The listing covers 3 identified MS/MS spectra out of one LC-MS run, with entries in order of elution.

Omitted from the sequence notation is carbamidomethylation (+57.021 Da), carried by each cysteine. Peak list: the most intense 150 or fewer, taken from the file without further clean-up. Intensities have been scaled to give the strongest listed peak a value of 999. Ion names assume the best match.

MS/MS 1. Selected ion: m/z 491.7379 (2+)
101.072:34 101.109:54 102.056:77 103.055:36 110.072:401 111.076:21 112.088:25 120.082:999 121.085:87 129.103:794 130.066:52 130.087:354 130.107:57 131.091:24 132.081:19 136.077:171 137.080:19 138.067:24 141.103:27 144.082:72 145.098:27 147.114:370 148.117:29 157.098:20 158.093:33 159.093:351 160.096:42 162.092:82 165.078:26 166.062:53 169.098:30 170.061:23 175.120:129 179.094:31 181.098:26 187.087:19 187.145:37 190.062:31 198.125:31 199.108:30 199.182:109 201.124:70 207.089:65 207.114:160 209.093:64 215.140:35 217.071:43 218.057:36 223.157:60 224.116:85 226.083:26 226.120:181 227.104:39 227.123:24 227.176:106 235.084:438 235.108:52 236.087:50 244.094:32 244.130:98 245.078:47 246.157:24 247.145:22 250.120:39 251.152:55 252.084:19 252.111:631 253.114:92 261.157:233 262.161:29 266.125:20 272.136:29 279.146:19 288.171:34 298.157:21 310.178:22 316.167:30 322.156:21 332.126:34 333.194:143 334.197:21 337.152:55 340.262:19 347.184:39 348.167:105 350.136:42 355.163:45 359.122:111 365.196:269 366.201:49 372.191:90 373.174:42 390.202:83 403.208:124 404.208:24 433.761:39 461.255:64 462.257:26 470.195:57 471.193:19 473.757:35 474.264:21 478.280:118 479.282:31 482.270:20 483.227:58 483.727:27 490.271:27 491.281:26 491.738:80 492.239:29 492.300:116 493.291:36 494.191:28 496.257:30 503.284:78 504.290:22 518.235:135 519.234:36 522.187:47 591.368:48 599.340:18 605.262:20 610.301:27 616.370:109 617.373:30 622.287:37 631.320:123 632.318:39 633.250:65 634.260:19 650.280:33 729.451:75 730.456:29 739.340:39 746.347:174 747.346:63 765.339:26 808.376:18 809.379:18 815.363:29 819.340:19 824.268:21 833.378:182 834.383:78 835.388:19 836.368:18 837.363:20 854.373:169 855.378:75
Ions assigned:
101.11: a1
102.06: immonium E
129.10: y1-H2O
130.09: y1-NH3
130.11: y1-H2O iso1
131.09: y1-NH3 iso1
136.08: immonium Y
137.08: immonium Y iso1
147.11: y1
148.12: y1 iso1
159.09: immonium W
160.10: immonium W iso1
226.12: b2-H2O
227.10: b2-NH3
227.12: b2-H2O iso1
235.11: b4-H2O++
244.13: b2
316.17: y2-NH3
333.19: y2
334.20: y2 iso1
355.16: b3-H2O
359.12: int. DEN
373.17: b3
470.20: b4-NH3
471.19: b4-NH3 iso1
483.23: parent-NH3++
483.73: parent-NH3++ iso1
491.74: parent++
492.24: parent++ iso1
496.26: y3
522.19: int. DENY
610.30: y4
622.29: a5
633.25: b5-NH3
650.28: b5
739.34: y5
819.34: b6-NH3
836.37: b6
854.37: y6
855.38: y6 iso1
Leading candidate: KDENYWK
Probability correct: 99%
Probably mixed in: NHILIENK (2+, m/z 490.78): b2 252.11, y2 261.16, b3 365.20, y3 390.20, b4 478.28, y4 503.28, b5 591.37, y5 616.37, y6 729.45

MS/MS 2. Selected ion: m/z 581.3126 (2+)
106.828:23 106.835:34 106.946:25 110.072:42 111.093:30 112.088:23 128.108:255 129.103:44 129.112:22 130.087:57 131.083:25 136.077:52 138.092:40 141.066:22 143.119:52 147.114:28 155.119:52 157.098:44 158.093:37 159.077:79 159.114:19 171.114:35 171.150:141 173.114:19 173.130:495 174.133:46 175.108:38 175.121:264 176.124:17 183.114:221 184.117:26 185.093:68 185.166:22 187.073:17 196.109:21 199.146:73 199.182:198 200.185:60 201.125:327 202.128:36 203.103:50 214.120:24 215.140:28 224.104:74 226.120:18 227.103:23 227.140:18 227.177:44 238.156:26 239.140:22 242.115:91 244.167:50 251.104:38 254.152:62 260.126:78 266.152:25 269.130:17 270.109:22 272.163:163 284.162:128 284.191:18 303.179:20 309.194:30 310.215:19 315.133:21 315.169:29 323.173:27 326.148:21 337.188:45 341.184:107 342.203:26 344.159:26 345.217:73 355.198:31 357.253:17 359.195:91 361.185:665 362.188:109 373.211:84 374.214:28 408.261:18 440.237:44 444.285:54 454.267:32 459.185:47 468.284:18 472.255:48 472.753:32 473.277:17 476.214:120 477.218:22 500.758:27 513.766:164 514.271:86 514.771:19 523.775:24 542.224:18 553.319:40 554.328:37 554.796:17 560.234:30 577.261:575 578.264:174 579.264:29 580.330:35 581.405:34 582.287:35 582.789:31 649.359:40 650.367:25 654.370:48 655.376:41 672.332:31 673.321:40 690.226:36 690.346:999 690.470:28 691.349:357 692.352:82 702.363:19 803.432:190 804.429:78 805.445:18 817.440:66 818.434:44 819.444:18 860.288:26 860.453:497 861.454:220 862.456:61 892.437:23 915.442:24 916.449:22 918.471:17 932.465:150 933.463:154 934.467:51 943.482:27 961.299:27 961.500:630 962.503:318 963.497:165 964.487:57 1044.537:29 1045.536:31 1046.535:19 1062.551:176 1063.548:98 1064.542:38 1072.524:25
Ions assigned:
112.09: immonium R-NH3
131.08: int. TG-CO
141.07: int. TG-H2O
143.12: int. GI-CO
158.09: y1-NH3
159.08: int. TG
171.11: int. GI
173.13: a2
174.13: a2 iso1
175.11: int. TT-CO
175.12: y1
176.12: y1 iso1
183.11: b2-H2O
184.12: b2-H2O iso1
185.09: int. TT-H2O
187.07: int. GE
199.18: int. II-CO
200.19: int. II-CO iso1
201.13: b2
202.13: b2 iso1
203.10: int. TT
215.14: int. IT
227.18: int. II
242.12: int. TTG-H2O
254.15: int. TGI-H2O
260.13: int. TTG
272.16: int. TGI
284.16: b3-H2O
341.18: b4-H2O
344.16: y3-NH3
359.20: b4
361.19: y3
362.19: y3 iso1
373.21: int. TTGI
374.21: int. TTGI iso1
454.27: b5-H2O
459.19: y4-NH3
476.21: y4
477.22: y4 iso1
560.23: y5-NH3
577.26: y5
578.26: y5 iso1
579.26: y5 iso2
672.33: y6-H2O
673.32: y6-NH3
690.35: y6
691.35: y6 iso1
692.35: y6 iso2
803.43: y7
804.43: y7 iso1
860.45: y8
861.45: y8 iso1
862.46: y8 iso2
961.50: y9
962.50: y9 iso1
1044.54: y10-H2O
1045.54: y10-H2O iso1
1046.54: y10-H2O iso2
1062.55: y10
1063.55: y10 iso1
Leading candidate: VTTGIITDGER
Probability correct: 99%

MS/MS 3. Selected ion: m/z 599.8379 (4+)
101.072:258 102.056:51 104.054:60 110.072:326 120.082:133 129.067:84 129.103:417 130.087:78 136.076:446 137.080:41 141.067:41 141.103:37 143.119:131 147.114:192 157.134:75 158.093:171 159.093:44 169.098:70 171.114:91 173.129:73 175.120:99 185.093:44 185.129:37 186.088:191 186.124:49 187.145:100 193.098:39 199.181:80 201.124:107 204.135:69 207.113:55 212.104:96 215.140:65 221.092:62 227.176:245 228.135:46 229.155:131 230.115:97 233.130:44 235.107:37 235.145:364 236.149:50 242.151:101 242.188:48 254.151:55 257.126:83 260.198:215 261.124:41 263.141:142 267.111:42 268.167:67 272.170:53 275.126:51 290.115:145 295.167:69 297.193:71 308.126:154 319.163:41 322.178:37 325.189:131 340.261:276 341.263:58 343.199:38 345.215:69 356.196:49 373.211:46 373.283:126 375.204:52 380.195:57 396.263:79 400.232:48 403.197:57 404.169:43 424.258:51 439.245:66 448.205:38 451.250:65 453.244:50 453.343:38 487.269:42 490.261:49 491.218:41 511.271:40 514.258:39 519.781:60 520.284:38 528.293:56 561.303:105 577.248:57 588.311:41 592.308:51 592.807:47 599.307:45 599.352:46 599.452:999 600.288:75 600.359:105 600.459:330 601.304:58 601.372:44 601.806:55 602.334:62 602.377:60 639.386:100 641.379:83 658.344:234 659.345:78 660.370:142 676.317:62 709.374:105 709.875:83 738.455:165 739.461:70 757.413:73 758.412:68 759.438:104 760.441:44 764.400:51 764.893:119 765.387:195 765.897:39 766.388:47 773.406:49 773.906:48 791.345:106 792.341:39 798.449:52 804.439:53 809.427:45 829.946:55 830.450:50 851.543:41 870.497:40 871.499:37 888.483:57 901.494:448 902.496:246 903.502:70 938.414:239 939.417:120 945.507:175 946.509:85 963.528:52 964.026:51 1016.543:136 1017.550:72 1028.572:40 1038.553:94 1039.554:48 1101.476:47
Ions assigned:
101.07: a2
102.06: immonium E
110.07: immonium H
129.07: b2
136.08: immonium Y
137.08: immonium Y iso1
158.09: y1-NH3
175.12: y1
212.10: b3-H2O
230.12: b3
268.17: int. PAV
272.17: y2
297.19: int. KPA
325.19: b4-H2O
343.20: b4
380.20: int. IEH
396.26: int. KPAV
400.23: y3
404.17: int. EHH
451.25: y7++
511.27: int. HPYL
519.78: y8++
520.28: y8++ iso1
528.29: y4
588.31: y9++
639.39: b7
641.38: y5
709.37: y11++
709.88: y11++ iso1
738.46: b8
739.46: b8 iso1
764.40: y12-H2O++
764.89: y12-NH3++
773.41: y12++
773.91: y12++ iso1
804.44: y6
829.95: y13++
830.45: y13++ iso1
851.54: b9
901.49: y7
902.50: y7 iso1
903.50: y7 iso2
963.53: y16++
964.03: y16++ iso1
1038.55: y8
1039.55: y8 iso1
Leading candidate: GATIKPAVLQIEHHPYLQQPR
Probability correct: 99%
Probably mixed in: VYFDVEEDGK (2+, m/z 600.78): y1 147.11, y2 204.14, b2 263.14, y3 319.16, y4 448.21, y5 577.25, y6 676.32, y7 791.35, y8 938.41, y9 1101.48

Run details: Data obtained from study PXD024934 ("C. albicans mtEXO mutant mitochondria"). Species of origin: Candida albicans. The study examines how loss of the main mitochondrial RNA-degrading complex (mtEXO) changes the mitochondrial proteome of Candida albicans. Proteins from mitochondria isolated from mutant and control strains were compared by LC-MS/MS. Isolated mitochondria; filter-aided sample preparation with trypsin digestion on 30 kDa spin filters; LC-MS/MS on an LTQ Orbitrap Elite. Sample details: material: isolated mitochondria; extract: FASP trypsin digest. Protein cleavage by trypsin. Fragmentation: HCD; instrument: LTQ Orbitrap Elite.